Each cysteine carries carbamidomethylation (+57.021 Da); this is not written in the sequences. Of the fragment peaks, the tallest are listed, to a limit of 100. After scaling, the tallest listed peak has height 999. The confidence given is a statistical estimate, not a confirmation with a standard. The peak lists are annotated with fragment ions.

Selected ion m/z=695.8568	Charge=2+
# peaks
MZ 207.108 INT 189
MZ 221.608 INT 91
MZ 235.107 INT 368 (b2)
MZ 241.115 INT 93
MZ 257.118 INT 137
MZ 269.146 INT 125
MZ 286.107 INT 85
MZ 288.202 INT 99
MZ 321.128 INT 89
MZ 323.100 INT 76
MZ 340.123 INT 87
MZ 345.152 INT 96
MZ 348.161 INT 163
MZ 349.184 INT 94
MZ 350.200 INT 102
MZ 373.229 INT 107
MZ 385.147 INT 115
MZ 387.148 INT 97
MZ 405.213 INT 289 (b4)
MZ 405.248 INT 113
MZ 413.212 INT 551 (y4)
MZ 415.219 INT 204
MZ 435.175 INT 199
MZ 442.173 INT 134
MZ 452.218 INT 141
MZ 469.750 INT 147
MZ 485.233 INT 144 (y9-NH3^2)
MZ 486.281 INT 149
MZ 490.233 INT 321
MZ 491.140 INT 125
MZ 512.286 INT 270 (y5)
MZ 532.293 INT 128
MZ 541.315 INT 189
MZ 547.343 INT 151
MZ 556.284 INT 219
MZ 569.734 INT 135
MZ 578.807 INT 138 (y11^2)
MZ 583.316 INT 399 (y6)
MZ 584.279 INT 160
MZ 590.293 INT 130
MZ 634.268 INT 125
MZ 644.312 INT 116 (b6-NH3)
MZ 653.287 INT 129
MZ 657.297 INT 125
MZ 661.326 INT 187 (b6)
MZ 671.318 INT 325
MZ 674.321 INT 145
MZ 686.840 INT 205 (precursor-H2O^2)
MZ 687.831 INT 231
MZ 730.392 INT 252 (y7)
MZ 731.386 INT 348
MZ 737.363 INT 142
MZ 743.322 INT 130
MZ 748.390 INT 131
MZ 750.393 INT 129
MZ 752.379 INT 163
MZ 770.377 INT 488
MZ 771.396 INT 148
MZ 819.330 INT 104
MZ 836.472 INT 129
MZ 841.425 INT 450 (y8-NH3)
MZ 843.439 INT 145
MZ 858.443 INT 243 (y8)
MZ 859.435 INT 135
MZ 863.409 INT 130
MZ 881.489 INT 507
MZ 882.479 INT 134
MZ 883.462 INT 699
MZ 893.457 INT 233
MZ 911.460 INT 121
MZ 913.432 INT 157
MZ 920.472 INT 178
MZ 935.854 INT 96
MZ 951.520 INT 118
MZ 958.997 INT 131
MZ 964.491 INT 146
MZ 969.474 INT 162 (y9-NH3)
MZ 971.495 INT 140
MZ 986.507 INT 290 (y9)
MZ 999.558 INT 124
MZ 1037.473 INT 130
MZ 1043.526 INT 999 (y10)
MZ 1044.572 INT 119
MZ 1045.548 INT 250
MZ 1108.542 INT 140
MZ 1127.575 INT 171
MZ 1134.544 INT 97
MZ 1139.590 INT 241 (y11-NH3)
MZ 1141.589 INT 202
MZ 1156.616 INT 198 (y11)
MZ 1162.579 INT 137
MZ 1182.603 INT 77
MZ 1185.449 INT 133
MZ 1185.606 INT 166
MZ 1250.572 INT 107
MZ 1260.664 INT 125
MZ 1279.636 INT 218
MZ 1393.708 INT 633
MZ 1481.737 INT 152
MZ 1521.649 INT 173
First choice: SFIGQQFAVGSHI
Posterior probability: 0.99
Molecular formula: C64H95N17O18 | Precursor error: -3.6 ppm | Share of listed intensity explained: 29% | Source protein: Phosphoglucomutase-like protein 5 (Pgm5, Q8BZF8) | Protein positions: 458-470 | Observed mass: 1389.699 Da | Specificity: one end was not made by the enzyme | Stretches of unproven order: S1-F2, G10-I13

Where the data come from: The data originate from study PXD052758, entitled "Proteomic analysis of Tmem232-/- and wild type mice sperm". The sample was sourced from Mus musculus. Recorded for this sample: material: sperm from caudal epididymis; time: 8 weeks old; multiplexed genotypes: Tmem232 knockout and wild type. Digestion was done with trypsin. MS used: timsTOF Pro. Charge deconvolution was applied to those fragments whose charge was readable.